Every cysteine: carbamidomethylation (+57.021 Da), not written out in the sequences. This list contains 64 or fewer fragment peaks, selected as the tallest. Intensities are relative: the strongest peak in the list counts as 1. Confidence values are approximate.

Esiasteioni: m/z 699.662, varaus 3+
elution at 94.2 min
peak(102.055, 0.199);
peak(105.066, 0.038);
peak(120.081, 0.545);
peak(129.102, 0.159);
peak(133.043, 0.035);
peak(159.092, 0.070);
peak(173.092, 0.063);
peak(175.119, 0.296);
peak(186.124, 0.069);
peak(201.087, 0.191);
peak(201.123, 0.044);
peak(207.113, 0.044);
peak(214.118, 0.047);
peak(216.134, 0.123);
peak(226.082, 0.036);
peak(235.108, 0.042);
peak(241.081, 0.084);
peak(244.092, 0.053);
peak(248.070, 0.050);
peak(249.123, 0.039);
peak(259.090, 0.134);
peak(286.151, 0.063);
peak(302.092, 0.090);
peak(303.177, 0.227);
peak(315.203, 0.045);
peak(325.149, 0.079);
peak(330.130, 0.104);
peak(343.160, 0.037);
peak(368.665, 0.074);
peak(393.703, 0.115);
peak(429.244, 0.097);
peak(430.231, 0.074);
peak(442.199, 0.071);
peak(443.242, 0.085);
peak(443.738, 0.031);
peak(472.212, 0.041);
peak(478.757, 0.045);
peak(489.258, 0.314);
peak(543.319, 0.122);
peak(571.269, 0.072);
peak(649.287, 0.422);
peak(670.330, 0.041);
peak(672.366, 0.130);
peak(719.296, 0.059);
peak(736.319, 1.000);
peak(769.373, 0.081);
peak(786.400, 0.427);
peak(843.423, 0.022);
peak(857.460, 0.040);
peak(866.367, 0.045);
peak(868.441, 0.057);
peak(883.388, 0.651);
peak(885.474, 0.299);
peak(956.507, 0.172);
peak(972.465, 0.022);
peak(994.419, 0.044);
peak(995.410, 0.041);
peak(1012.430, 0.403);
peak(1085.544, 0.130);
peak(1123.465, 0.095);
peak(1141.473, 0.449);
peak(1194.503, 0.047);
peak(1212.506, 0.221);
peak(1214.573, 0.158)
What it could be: {"SKVDIENVAEEFSCWQR": 0.99}
Mods: only the fixed ones
Elemental formula: C90H137N25O31S
Calculated mass: 2095.9633 Da
Explained intensity: 86%
Cleavages seen: 14 of 16
Neutral mass: 2095.964 Da
Order not fixed by the main ion series: S1-K2, E6-N7
Interpreted peaks:
102.06 immonium E
120.08 immonium F
133.04 immonium C(cam)
159.09 immonium W
173.09 int AE-CO
175.12 y1
186.12 int NV-CO
201.09 int AE
207.11 int FS-CO
214.12 int NV
216.13 b2
226.08 int EN-H2O
235.11 int FS
244.09 int EN
248.07 int SC
286.15 y2-NH3
303.18 y2
315.20 b3
325.15 y4^2+
330.13 int AEE
343.16 int ENV
368.67 y5^2+
393.70 b7^2+
430.23 b4
442.20 y6^2+
443.24 b8^2+
478.76 b9^2+
489.26 y3
543.32 b5
649.29 y4
719.30 y5-NH3
736.32 y5
769.37 b7-NH3
786.40 b7
866.37 y6-NH3
868.44 b8-NH3
883.39 y6
885.47 b8
956.51 b9
994.42 y7-H2O
995.41 y7-NH3
1012.43 y7
1085.54 b10
1123.47 y8-H2O
1141.47 y8
1194.50 y9-H2O
1212.51 y9

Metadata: The analysed material came from Arabidopsis thaliana. Conditions of this sample: strain: Columbia-0; genotype: wild type. Digest: trypsin. MS2 spectra: HCD, acquired on Q Exactive HF.